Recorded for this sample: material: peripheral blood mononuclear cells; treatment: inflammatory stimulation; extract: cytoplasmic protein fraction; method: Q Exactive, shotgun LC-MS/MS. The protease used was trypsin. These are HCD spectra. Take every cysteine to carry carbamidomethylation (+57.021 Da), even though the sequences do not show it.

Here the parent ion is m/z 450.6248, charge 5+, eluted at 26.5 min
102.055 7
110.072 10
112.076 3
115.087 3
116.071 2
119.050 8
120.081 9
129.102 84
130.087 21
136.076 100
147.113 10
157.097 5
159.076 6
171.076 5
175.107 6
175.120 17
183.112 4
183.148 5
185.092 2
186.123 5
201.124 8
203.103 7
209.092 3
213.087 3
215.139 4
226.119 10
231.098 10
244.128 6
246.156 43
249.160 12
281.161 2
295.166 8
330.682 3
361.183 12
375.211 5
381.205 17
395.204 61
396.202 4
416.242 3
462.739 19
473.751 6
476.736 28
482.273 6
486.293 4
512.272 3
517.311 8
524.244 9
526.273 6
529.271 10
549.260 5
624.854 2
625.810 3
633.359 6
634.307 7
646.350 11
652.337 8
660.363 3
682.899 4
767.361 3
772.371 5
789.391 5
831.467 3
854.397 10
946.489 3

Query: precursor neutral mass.
2248.088 Da, which is the difference m/z − 1.00728 multiplied by 5.

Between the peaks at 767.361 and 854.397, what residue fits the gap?
Measured gap 87.036 versus residue mass 87.032: a match to serine (S).

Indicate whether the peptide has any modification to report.
Modifications to report: none.

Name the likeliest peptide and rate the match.
RRFEAEYVTDKSDKYDAR - 0.99

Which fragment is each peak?
102.055 -> Imm-E; 120.081 -> Imm-F; 136.076 -> Imm-Y; 175.120 -> y1; 183.112 -> internal VT-H2O; 201.124 -> internal VT; 244.128 -> internal DK; 246.156 -> y2; 295.166 -> b4²⁺; 330.682 -> b5²⁺; 361.183 -> y3; 395.204 -> b6²⁺; 476.736 -> b7²⁺; 524.244 -> y4; 526.273 -> b8²⁺; 549.260 -> y9²⁺; 634.307 -> b10²⁺; 652.337 -> y5; 660.363 -> b5; 767.361 -> y6; 772.371 -> b6-NH3; 789.391 -> b6; 854.397 -> y7

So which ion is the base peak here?
Ion: Imm-Y. m/z: 136.076. Corresponds to the immonium ion of tyrosine.

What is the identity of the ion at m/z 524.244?
m/z 524.244 is due to y4, that is, the last 4 residues (YDAR), charge 1+.

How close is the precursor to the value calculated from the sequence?
The theoretical m/z is 450.6247, which gives an error of +0.2 ppm.